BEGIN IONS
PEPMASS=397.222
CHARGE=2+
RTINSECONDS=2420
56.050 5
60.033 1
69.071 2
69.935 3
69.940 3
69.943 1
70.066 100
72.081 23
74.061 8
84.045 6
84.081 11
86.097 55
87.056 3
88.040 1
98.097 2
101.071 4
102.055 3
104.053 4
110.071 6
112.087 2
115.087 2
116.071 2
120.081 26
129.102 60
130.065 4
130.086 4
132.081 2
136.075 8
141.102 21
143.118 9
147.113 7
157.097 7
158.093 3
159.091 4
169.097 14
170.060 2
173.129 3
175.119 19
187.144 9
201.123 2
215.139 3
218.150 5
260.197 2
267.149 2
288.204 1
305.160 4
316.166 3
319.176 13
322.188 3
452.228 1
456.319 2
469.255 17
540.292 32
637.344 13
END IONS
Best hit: GVPAFFR, almost certain
Mods: none | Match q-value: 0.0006 | Source protein: 5'-3' exoribonuclease 2 (XRN2, Q9H0D6) | Residues: 2-8
Matched peaks: Imm-P = 70.066, Imm-V = 72.081, Imm-R-NH3 = 112.087, Imm-F = 120.081, a_2 = 129.102, PA-CO internal = 141.102, b_2 = 157.097, y_1-NH3 = 158.093, PA internal = 169.097, y_1 = 175.119, y_2-NH3 = 305.160, PAF internal = 316.166, y_5++ = 319.176, y_2 = 322.188, y_3-NH3 = 452.228, y_3 = 469.255, y_4 = 540.292, y_5 = 637.344

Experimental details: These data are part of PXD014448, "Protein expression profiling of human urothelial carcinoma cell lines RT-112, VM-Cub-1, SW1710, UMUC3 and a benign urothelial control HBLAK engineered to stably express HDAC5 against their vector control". Organism(s): Homo sapiens. Sample details: strain: VM-CUB-1; material: cultured cells; genotype: empty vector control; health: urothelial carcinoma; medium: DMEM GlutaMAX with 10% fetal calf serum. The proteins were cleaved with trypsin. Acquisition: HCD on Q Exactive.